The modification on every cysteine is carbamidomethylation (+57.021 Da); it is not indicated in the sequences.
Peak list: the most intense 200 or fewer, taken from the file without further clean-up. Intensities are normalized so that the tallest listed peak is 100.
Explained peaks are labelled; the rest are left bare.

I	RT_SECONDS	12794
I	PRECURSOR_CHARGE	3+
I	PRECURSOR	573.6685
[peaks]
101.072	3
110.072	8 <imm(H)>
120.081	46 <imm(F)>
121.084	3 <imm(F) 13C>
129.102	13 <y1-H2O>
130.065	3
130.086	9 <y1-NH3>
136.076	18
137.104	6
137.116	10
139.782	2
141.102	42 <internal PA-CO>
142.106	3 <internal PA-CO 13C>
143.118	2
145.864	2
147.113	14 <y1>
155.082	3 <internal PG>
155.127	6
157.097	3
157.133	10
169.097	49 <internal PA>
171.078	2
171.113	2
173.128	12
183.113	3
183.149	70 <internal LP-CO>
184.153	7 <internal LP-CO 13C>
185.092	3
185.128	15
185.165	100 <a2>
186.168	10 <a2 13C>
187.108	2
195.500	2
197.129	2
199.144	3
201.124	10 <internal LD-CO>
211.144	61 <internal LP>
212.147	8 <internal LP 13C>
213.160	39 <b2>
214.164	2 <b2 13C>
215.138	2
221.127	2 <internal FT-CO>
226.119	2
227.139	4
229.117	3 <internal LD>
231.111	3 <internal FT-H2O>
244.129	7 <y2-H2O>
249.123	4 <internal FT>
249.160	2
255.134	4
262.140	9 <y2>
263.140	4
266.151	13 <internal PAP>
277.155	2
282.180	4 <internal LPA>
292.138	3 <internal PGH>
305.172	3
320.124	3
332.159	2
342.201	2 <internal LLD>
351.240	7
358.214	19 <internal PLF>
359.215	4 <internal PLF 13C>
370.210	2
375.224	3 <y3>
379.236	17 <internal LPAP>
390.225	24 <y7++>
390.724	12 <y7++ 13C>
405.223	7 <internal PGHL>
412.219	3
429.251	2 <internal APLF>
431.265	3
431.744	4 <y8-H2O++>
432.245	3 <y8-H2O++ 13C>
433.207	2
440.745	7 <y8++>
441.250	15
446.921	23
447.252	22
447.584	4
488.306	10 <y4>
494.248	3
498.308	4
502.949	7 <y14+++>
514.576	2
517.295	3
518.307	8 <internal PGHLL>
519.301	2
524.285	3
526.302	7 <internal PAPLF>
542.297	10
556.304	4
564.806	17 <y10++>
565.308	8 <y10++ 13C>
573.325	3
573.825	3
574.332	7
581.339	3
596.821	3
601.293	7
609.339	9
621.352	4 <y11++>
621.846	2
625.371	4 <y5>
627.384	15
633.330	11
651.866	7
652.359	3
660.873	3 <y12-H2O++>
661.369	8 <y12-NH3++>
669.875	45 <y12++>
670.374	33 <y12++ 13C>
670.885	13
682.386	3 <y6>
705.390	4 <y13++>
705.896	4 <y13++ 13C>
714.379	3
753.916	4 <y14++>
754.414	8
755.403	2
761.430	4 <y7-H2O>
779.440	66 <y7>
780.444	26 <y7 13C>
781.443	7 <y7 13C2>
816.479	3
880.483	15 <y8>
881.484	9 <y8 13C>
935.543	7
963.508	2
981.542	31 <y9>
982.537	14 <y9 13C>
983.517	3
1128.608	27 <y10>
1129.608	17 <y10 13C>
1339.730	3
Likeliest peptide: VLPAPLFTTPGHLLDK (prob. 0.99)
Modifications: none
Formula: C82H131N19O21
Error: +4.1 ppm
Intensity explained: 74%
Cleavages seen: 14 of 15
Protein: 2'-5'-oligoadenylate synthase 2 (OAS2, P29728)
Taxon: Homo sapiens
Residues whose order the peaks leave open: V1-L2

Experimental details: Material from Homo sapiens was analysed. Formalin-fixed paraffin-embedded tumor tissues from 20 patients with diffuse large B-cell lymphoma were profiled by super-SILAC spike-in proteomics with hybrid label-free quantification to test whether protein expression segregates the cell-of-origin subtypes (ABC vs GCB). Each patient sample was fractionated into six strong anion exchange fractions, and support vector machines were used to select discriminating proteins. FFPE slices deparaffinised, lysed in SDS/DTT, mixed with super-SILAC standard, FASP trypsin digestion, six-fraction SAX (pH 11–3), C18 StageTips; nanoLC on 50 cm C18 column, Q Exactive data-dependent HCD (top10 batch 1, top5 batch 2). Conditions of this sample: material: formalin-fixed paraffin-embedded tumor tissue; clinical group: diffuse large B-cell lymphoma; mixed: patient tumor and super-SILAC cell line standard; extract: tryptic peptides, strong anion exchange fractionation. The spectra were recorded with HCD fragmentation.